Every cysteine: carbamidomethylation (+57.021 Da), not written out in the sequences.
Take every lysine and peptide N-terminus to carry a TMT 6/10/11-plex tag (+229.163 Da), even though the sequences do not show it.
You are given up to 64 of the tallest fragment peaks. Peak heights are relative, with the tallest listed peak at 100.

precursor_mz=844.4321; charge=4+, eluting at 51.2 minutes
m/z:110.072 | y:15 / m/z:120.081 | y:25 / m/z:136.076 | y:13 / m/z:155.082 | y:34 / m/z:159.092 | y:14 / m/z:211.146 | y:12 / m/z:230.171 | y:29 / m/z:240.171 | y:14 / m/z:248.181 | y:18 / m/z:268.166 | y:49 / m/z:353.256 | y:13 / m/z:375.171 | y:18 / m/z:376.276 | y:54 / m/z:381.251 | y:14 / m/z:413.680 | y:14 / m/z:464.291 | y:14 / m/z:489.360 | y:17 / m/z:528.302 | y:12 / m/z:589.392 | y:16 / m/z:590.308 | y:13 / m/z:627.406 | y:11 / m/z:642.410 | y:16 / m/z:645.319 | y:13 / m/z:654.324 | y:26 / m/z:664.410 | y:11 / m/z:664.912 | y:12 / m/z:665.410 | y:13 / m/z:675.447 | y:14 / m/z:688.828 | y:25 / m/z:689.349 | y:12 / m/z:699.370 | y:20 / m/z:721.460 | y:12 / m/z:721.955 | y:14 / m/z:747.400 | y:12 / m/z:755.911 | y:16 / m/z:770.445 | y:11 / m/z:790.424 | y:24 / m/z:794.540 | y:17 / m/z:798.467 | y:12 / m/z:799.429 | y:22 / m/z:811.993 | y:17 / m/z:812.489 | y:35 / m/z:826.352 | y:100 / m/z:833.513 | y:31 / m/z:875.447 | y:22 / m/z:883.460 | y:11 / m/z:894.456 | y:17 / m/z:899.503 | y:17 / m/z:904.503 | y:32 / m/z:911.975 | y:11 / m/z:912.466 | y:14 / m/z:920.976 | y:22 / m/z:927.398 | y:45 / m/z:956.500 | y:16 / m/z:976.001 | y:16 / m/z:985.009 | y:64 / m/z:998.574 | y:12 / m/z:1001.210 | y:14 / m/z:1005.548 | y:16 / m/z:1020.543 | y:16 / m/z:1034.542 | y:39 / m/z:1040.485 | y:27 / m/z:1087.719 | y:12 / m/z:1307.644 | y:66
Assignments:
y_7	826.352
y_7++	413.680
y_8 +T	927.398
y_9 +L	1040.485
y_12 +PGL	1307.644
y_12++	654.324
b_4	642.410
b_6 +FD	904.503
b_7 +T	1005.548
b_11++	699.370
b_12++ +L	755.911
b_13++ +S	799.429
b_15++ +WG	920.976
b_16++ +A	956.500
b_17++ +G	985.009
b_18++ +V	1034.542
y_12-H2O++	645.319
b_13-H2O++	790.424
b_14-H2O++	883.460
b_15-H2O++	911.975
b_17-H2O++	976.001
int(PG)	155.082
int(PGL)	268.166
int(PGLL)	381.251
imm(H)	110.072
imm(F)	120.081
imm(Y)	136.076
imm(W)	159.092
whole tag	230.171
Possible peptides:
1) VLAEFDTPGHTLSWGAGVPGLLTPCYSGSR, probability 90%
PTMs: only the fixed ones
Matched intensity: 58%
Bonds covered: 13 of 29
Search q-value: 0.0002
Neutral mass: 3373.699 Da
Order not fixed by the main ion series: V1-E4, F5-D6, P8-T11, W14-G15, P19-L21, P24-R30

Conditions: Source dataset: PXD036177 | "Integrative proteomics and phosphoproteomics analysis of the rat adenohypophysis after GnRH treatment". Origin (species): Rattus norvegicus. The sample: material: adenohypophysis; multiplexed conditions: negative control and GnRH (gonadorelin) treated. Digestion of the proteins employed trypsin. Which instrument and fragmentation? Q Exactive HF and HCD.